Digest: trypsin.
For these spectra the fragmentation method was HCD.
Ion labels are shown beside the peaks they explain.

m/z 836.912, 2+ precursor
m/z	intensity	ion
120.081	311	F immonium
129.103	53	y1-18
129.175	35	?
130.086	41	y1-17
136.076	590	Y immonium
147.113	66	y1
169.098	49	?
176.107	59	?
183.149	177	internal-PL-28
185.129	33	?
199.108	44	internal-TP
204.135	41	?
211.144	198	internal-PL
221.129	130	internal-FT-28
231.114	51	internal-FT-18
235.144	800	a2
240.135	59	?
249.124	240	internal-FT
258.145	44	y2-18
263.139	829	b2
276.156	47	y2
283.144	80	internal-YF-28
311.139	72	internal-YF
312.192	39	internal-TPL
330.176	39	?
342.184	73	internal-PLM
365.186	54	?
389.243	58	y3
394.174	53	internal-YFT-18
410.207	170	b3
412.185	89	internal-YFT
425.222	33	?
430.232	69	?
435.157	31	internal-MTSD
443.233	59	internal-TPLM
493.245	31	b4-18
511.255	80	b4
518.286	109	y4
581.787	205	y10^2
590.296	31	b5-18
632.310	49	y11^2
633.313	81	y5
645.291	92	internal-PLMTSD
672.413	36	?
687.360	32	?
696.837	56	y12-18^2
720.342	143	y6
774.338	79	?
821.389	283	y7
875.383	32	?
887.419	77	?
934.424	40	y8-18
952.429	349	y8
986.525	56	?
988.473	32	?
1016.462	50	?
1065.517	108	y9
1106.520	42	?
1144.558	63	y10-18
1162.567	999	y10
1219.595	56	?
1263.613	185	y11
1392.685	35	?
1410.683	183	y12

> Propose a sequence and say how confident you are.
VYFTPLMTSDELEK, 99%

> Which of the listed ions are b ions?
b2, b3 and b4.

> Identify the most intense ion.
The signal at m/z 1162.567 corresponds to y10, namely the last 10 residues (PLMTSDELEK), charge 1+.